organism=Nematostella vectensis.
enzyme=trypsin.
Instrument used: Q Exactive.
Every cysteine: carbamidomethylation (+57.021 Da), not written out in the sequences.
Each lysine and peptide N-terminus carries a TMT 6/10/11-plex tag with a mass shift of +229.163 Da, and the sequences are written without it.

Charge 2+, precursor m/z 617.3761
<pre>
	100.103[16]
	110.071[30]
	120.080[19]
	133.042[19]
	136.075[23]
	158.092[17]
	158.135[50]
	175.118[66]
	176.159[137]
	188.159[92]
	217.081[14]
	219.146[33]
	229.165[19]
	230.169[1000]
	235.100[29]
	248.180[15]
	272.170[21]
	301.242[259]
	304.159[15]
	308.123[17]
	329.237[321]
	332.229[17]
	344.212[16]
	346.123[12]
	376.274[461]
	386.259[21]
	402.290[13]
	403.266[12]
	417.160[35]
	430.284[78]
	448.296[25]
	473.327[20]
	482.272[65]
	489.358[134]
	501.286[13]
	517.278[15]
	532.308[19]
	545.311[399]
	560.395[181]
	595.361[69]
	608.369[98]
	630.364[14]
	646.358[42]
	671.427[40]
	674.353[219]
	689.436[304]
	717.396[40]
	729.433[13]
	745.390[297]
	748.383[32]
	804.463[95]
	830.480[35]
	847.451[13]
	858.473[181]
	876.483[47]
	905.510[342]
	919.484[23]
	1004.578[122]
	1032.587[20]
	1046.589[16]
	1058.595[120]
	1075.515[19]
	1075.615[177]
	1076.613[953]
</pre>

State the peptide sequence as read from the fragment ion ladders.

The precursor ion (m/z 617.3761, charge 2+) has a neutral mass of 1232.738 Da.

We read the y series from the C-terminus, starting from water plus a proton (19.018):
y1 376.274: +357.256 = K(+229.16)
y2 489.358: +113.084 = L/I
y3 560.395: +71.037 = A
y4 689.436: +129.041 = E
y5 804.463: +115.027 = D
y6 905.510: +101.047 = T
Taking the last y ion from MH+ leaves 328.23 = V with the terminal +229.16

From a start of one proton (1.007), the b ions read from the N-terminal end:
b1 329.237: +328.230 = V with the terminal +229.16
b2 430.284: +101.047 = T
b3 545.311: +115.027 = D
b4 674.353: +129.042 = E
b5 745.390: +71.037 = A
b6 858.473: +113.083 = L/I
From the end of the b ladder to the whole peptide (MH+, less water): 357.26 = K(+229.16)

Result: VTDEAIK, 1232.738 Da (calculated). The steps do not tell L from I, so the letters chosen there are not shown by the ladders.

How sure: 99%
What each peak is: y1+ 376.27, y2+ 489.36, y3+ 560.40, y4+ 689.44, y5+ 804.46, y6+ 905.51, b1+ 329.24, b2+ 430.28, b3+ 545.31, b4+ 674.35, b5+ 745.39, b6+ 858.47, y4-H2O+ 671.43, a1+ 301.24, a2+ 402.29, a4+ 646.36, a5+ 717.40, a6+ 830.48, p-H2O++ 608.37, int TD 217.08, int TDE 346.12, int TDEA 417.16, whole tag 230.17